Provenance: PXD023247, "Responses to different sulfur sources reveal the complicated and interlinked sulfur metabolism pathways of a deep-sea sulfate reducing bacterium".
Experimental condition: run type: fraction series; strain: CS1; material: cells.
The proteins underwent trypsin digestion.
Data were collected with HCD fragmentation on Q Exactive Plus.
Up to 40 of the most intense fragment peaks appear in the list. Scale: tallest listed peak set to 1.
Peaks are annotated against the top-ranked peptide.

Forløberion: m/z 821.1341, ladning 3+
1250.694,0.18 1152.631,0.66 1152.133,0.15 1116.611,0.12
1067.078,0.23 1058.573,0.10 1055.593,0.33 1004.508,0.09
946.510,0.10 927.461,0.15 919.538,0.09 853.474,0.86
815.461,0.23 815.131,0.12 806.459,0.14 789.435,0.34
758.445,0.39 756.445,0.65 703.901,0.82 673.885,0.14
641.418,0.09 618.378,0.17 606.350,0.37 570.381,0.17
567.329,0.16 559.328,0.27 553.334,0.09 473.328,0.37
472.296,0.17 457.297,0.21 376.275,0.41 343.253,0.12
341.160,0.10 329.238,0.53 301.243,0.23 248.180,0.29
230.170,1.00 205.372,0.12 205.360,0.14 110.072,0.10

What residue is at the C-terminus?
K, that is, lysine.

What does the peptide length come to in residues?
Its length is 19 residues.

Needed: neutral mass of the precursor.
Result 2460.380 Da; calc: (m/z − 1.00728) × 3.

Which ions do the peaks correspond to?
m/z 376.275: y1
m/z 618.378: y4
m/z 919.538: y7
m/z 1250.694: y10
m/z 703.901: y11++
m/z 853.474: y14++
m/z 946.510: y16++
m/z 1067.078: y18++
m/z 329.238: b1
m/z 457.297: b2
m/z 570.381: b3
m/z 641.418: b4
m/z 756.445: b5
m/z 1055.593: b8
m/z 606.350: b9++
m/z 1058.573: y18-NH3++
m/z 301.243: a1
m/z 815.131: prec-H2O+++
m/z 815.461: prec-NH3+++
m/z 230.170: intact tag

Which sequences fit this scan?
* [TMT6plex]-VQLADLADRPYATLSGGQK[TMT6plex] - 98%

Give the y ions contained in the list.
y1, y4, y7, y10, y11, y14, y16 and y18.

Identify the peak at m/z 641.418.
That peak, m/z 641.418, is b4: the first 4 residues (VQLA), charge 1+.

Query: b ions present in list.
b1, b2, b3, b4, b5, b8 and b9.

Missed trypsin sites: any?
No site was missed.